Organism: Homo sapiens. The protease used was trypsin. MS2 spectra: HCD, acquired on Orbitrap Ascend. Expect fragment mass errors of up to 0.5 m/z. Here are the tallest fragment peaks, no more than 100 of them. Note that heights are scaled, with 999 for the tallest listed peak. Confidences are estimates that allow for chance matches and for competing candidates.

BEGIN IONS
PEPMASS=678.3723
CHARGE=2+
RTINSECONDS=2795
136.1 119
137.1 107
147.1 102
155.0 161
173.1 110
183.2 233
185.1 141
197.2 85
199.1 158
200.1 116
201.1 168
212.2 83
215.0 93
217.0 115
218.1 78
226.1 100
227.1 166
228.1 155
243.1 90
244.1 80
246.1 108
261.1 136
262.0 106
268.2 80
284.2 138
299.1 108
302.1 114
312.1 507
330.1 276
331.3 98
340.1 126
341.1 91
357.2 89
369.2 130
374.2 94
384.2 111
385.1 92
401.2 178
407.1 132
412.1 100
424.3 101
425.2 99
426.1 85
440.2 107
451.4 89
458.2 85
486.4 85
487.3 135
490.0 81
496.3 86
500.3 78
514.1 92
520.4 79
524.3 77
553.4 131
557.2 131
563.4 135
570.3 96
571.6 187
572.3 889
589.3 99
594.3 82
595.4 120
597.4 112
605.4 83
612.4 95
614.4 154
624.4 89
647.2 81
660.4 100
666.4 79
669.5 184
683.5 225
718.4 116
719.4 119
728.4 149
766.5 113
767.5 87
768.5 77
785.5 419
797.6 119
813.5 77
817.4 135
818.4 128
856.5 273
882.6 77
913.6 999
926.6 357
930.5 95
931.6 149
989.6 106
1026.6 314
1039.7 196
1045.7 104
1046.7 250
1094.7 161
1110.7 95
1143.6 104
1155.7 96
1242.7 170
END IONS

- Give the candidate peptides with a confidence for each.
  ISELGAGNGGVVFK[Label:13C(6)15N(2)]
Match probability: 0.99
Also possible: nothing close

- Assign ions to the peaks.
  y1 (155.0) | a2 (173.1) | b2-H2O (183.2) | b2 (201.1) | y2-H2O (284.2) | a3 or y2 (302.1) | b3-H2O (312.1) | b3 (330.1) | y3 (401.2) | y5 (557.2) | y6 (614.4) | precursor-H2O++ (669.5) | y7 (728.4) | y8 (785.5) | y9 (856.5) | y10 (913.6) | y11 (1026.6) | y12 (1155.7) | y13 (1242.7)

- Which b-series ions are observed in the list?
  b2 and b3.

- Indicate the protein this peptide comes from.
  Dual specificity mitogen-activated protein kinase kinase 1 (MAP2K1, Q02750), residues 71 to 84.

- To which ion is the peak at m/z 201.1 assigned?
  That peak, m/z 201.1, is b2: the first 2 residues (IS), charge 1+.